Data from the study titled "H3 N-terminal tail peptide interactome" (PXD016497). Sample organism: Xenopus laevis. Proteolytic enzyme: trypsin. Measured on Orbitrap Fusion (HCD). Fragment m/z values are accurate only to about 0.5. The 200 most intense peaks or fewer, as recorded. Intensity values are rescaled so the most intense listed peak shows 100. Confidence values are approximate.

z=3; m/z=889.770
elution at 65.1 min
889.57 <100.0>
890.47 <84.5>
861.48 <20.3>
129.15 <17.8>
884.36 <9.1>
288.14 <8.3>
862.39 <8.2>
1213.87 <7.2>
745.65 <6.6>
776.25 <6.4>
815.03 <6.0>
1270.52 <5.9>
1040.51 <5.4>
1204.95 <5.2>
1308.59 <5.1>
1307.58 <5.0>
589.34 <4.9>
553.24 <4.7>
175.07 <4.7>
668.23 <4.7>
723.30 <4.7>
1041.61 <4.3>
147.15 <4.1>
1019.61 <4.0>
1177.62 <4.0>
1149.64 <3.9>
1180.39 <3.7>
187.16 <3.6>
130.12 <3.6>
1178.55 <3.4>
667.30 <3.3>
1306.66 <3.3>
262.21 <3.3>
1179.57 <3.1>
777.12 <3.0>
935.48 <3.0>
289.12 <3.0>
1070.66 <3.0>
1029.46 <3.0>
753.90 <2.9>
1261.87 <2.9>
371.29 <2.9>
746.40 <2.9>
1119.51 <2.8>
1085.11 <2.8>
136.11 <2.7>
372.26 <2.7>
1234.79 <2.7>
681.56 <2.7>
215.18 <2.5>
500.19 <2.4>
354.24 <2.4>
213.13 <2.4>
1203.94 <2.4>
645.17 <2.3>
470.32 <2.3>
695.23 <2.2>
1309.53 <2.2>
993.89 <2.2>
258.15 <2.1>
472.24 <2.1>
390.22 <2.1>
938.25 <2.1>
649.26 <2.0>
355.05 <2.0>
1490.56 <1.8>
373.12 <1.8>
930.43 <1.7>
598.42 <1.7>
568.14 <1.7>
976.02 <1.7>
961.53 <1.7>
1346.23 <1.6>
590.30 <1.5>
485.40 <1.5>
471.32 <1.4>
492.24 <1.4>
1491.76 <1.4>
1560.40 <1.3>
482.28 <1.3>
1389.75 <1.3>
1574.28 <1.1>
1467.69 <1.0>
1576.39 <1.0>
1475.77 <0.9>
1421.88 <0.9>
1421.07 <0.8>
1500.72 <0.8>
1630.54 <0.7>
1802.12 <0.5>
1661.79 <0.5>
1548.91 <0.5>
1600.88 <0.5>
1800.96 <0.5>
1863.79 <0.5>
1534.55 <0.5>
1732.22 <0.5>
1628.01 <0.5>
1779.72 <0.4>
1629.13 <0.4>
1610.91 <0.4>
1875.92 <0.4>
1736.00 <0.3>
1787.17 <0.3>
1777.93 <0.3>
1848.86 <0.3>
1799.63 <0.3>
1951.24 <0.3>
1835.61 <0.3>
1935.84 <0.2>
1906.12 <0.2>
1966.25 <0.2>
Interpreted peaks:
147.15  y1
262.21  y2
390.22  y3
553.24  y4
1040.51  y8
1177.62  y9
1306.66  y10
1213.87  y20++
1270.52  y21++
371.29  b3
500.19  b4
681.56  b12++
668.23  b17+++
1203.94  b20++
129.15  y1-H2O
649.26  y5-NH3
354.24  b3-NH3
482.28  b4-H2O
935.48  b16-H2O++
136.11  imm(Y)
1041.61  y8 13C
1178.55  y9 13C
Peptide: KLEEMSSKEDAIEHFLNLYQDK (confident, 98%)
Matched intensity: 19%; Cleavages seen: 12 of 21; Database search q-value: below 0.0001; Measured neutral mass: 2666.288 Da